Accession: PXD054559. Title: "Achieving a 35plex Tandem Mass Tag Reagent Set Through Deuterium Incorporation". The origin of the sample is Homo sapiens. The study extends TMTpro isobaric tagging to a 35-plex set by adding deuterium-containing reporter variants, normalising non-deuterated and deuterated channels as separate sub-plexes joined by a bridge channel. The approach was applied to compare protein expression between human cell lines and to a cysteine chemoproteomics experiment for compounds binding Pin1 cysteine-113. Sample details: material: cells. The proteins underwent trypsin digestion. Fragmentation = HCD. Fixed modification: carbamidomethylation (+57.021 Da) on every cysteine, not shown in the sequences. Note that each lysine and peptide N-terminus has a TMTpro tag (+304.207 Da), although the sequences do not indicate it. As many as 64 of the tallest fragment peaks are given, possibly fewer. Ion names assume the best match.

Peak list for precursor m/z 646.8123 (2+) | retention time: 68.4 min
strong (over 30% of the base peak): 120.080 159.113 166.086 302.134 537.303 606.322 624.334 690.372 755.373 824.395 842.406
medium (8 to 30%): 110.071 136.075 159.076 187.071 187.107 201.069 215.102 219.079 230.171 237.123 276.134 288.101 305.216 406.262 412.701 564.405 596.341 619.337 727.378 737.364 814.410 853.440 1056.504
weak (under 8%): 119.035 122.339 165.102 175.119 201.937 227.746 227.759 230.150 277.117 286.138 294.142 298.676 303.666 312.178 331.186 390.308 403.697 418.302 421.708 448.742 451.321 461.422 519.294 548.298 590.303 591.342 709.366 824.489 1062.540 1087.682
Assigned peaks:
- y1 +F, 166.086
- y2 +A, 237.123
- b1 +T, 406.262
- b2 +M, 537.303
- b3 +S, 624.334
- b4 +M, 755.373
- b5 +S, 842.406
- b7 +VD, 1056.504
- b2-H2O, 519.294
- b3-H2O, 606.322
- b4-H2O, 737.364
- b5-H2O, 824.395
- a3, 596.341
- a4, 727.378
- a5, 814.410
- int(DA-CO), 159.076
- int(SV-CO), 159.113
- int(DA), 187.071
- int(SV), 187.107
- int(MS-H2O), 201.069
- int(VD), 215.102
- int(MS), 219.079
- int(VDA), 286.138
- int(SVD), 302.134
- imm(F), 120.080
- tag ion, 305.216
Peptide candidates:
- TMSMSVDAF - confident
PTMs: only the fixed ones
Chemical formula: C49[13C]7H90N10[15N]2O18S2
Calculated monoisotopic mass: 1291.6113 Da
Error: -1.0 ppm
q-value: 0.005
Protein: Calmodulin-regulated spectrin-associated protein 3 (CAMSAP3, Q9P1Y5)
Position in protein: 1218-1226
Protein's organism: Homo sapiens
Peptide ends: one end was not made by the enzyme
Stretches of unproven order: V6-D7